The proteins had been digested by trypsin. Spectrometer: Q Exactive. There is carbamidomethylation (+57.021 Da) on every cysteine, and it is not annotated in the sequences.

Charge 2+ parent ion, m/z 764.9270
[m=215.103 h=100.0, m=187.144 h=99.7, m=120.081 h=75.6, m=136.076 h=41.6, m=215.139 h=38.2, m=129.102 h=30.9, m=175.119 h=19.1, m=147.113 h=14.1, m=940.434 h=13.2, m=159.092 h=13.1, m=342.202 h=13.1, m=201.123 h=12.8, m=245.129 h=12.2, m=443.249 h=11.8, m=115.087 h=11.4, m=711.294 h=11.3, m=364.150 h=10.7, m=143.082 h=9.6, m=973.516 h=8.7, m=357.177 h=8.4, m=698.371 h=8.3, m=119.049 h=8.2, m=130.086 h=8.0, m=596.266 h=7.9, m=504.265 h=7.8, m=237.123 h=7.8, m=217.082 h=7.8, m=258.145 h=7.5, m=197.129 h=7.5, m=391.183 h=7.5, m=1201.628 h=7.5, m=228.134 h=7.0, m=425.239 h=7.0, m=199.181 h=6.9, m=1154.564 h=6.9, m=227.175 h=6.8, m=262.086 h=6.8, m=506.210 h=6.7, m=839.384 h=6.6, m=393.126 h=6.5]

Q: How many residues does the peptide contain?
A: It has 13 residues.

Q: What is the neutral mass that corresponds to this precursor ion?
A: 1527.839 Da, found by subtracting 1.00728 from the m/z and multiplying the difference by 2.

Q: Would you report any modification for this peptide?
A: Modifications to report: none.

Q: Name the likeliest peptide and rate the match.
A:
  TIIDLIENIIDEK (very high, 99%)

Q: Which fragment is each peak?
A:
* 187.14 = a2
* 215.14 = b2
* 129.10 = y1-H2O
* 147.11 = y1
* 342.20 = internal-IID
* 443.25 = b4
* 973.52 = y8
* 357.18 = internal-IEN
* 130.09 = y1-NH3
* 504.27 = y4
* 258.15 = y2-H2O
* 197.13 = b2-H2O
* 391.18 = y3
* 1201.63 = y10
* 425.24 = b4-H2O